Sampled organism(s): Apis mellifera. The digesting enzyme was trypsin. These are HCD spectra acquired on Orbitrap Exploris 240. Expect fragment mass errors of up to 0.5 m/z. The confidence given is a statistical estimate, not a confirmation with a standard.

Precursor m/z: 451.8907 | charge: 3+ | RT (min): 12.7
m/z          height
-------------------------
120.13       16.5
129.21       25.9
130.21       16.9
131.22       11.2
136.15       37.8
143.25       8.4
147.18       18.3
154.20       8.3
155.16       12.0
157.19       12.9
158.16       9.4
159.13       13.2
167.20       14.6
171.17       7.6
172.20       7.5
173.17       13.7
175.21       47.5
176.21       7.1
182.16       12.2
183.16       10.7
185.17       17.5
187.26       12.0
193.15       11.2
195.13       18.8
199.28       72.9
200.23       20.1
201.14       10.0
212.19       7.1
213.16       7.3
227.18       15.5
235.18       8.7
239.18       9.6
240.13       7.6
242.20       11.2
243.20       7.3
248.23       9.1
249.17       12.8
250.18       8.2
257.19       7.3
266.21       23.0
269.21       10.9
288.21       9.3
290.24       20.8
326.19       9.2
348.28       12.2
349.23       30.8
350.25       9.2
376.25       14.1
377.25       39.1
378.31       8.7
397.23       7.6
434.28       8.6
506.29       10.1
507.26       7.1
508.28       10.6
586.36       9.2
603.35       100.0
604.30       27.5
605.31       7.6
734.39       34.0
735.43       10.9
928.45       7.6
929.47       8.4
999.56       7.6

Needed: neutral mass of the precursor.
Result 1352.650 Da; calc: (m/z − 1.00728) × 3.

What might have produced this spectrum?
LLQAGHMPSEDR (prob. 99%)

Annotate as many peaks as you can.
y1 = 175.21, y2 = 290.24, y4 = 506.29, y5 = 603.35, y6 = 734.39, y8 = 928.45, y9 = 999.56, b2 = 227.18, b7++ = 376.25, y1-H2O = 157.19, a2 = 199.28, y5 isotope = 604.30, y6 isotope = 735.43

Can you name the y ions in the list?
y1, y2, y4, y5, y6, y8 and y9.

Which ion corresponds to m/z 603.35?
The ion y5 gives the peak at m/z 603.35; it corresponds to the last 5 residues (PSEDR), charge 1+.

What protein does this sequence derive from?
Probable U2 small nuclear ribonucleoprotein A' (412064, A0A7M7R9K0), residues 219 to 230.

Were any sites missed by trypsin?
No missed cleavages.